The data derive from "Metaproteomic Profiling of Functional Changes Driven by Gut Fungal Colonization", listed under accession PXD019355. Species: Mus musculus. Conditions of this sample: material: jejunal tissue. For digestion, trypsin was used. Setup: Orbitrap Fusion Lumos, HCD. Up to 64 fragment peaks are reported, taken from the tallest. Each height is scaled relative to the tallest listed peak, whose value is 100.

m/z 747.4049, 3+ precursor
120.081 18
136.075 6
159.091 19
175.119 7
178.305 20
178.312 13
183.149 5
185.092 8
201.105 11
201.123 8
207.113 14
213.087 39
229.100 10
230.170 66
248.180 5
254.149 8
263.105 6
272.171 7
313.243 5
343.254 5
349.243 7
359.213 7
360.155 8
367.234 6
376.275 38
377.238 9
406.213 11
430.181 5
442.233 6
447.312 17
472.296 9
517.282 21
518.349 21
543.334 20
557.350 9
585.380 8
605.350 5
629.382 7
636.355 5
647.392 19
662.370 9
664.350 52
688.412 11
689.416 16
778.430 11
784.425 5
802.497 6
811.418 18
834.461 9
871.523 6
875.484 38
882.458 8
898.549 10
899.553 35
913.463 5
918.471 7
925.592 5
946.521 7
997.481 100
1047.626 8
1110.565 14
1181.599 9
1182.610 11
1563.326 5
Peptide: [TMT6plex]-SAEFFADIALAPMEAAK[TMT6plex]
Confidence in the match: near certain, 99%
Modifications: a TMT 6/10/11-plex tag on the N-terminus and a TMT 6/10/11-plex tag on K17
Elemental formula: C97[13C]8H164N20[15N]2O29S
Theoretical neutral mass: 2239.1964 Da
Precursor mass error: -1.6 ppm
Intensity explained: 55%
Cleavages seen: 14 of 16
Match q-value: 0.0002
From protein: Solute carrier family 25 member 3 (Slc25a3, Q8VEM8)
Position in protein: 166-182
Species: Mus musculus
Precursor neutral mass: 2239.193 Da
Cleavage: one end was not made by the enzyme
Stretches of unproven order: S1-E3
Matched peaks: immonium F (120.081); internal-PM-CO (201.105); internal-PM (229.100); cleaved tag (230.170); y1 (376.275); y2 (447.312); b3 (517.282); y3 (518.349); y4-H2O (629.382); a4 (636.355); y4 (647.392); b4 (664.350); y5 (778.430); b5 (811.418); y6 (875.484); b6 (882.458); y15-NH3++ (918.471); y7 (946.521); b7 (997.481); b8 (1110.565); b9 (1181.599); b9 M+1 (1182.610)